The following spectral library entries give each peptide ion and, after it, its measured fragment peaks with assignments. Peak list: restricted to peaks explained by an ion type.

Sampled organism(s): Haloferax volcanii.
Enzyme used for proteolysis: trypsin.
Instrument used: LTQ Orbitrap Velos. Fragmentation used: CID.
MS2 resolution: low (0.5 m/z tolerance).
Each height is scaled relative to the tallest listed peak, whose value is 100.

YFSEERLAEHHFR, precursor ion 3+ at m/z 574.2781
283.18:11.6 (a(2))
298.71:4.2 (y(4)++)
459.36:5.8 (y(3))
520.13:4.8 (y(12)+++)
597.72:8.5 (y(9)++)
632.12:3.1 (b(10)++)
706.11:100.0 (y(11)++)
779.68:24.4 (y(12)++)
How sure: very strong, 99%

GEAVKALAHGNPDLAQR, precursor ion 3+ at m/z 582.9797
187.16:11.1 (b(2))
258.11:19.7 (b(3))
329.27:6.9 (a(4))
350.27:12.8 (y(6)++ or b(11)+++)
439.28:9.1 (b(9)++)
468.02:13.7 (b(10)++)
487.26:42.4 (y(4))
488.46:8.3 (y(4) M+1)
504.60:19.8 (y(9)++)
521.27:44.8 (y(15)+++)
525.02:60.3 (b(11)++)
538.36:9.7 (b(6)-H2O)
556.43:10.9 (b(6))
632.10:30.9 (y(12)++)
669.53:7.8 (b(7))
687.56:17.3 (b(14)++)
696.24:72.1 (y(13)++)
699.43:100.0 (y(6))
700.52:32.3 (y(6) M+1)
740.50:28.2 (b(8))
741.69:7.2 (b(8) M+1)
745.89:31.3 (y(14)++)
781.27:13.2 (y(15)++)
813.48:16.0 (y(7))
814.56:7.3 (y(7) M+1)
870.59:42.7 (y(8))
871.66:20.5 (y(8) M+1)
How sure: very strong, 99%